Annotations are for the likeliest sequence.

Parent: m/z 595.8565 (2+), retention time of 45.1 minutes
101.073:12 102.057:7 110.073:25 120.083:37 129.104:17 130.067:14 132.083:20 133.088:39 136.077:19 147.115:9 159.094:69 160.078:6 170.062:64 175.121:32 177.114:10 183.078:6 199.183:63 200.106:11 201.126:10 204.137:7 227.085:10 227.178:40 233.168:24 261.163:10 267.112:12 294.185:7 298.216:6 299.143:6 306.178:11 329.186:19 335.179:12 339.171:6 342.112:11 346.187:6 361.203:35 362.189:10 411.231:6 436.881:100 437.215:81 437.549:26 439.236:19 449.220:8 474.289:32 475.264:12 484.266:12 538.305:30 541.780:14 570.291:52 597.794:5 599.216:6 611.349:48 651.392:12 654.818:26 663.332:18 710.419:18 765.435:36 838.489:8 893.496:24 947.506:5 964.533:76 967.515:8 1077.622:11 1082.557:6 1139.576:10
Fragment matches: 175.121 (y(1)) | 439.236 (y(3)) | 538.305 (y(4)) | 651.392 (y(5)) | 765.435 (y(6)) | 893.496 (y(7)) | 964.533 (y(8)) | 1077.622 (y(9)) | 227.178 (b(2)) | 298.216 (b(3)) | 947.506 (y(8)-NH3) | 199.183 (a(2)) | 101.073 (Imm-Q) | 136.077 (Imm-Y)
Best match: ILAQNIVTYR (almost certain)
Calculated mass: 1189.6819 Da
Mass error: +13.9 ppm
Intensity explained: 27%
Bonds covered: 8 of 9
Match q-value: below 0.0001
Measured neutral mass: 1189.698 Da
Residues whose order the peaks leave open: T8-Y9

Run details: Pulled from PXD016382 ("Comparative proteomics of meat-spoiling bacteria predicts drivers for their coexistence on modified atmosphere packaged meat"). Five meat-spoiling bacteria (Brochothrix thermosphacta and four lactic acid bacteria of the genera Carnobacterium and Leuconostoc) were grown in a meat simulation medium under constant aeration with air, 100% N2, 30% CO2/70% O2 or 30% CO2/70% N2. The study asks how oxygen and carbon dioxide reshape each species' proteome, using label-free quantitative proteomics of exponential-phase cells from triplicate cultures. Conditions of this sample: material: bacterial cells; medium: meat simulation medium; time: exponential growth phase. Peptides were generated by digestion with trypsin. Which instrument and fragmentation? Q Exactive HF-X and HCD.